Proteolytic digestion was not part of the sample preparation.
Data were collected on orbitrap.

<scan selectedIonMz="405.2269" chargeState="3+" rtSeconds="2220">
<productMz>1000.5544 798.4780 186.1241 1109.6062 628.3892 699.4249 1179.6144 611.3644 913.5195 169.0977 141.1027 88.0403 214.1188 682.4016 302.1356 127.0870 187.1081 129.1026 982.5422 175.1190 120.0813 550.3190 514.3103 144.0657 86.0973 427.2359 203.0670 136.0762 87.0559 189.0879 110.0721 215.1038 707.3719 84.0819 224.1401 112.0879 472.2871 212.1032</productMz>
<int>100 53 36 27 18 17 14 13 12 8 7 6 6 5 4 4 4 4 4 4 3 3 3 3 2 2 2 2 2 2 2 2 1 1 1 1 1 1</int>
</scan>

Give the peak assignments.
y1 +R 175.1190
y5 628.3892
y6 +A 699.4249
y8 +DV 913.5195
y9 +S 1000.5544
y10^2+ +V 550.3190
b2 +NV 214.1188
y4-NH3 514.3103
y5-NH3 611.3644
y6-NH3 682.4016
y9-H2O 982.5422
a1 87.0559
a2 186.1241
internal-AP-CO 141.1027
internal-AP 169.0977
internal-VS 187.1081
internal-SD 203.0670
internal-DV 215.1038
internal-VSD 302.1356
Imm-L/I 86.0973
Imm-D 88.0403
Imm-R-NH3 112.0879

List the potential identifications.
* NVSDVAPIRSR | 99%

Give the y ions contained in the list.
y1, y5, y6, y8, y9 and y10.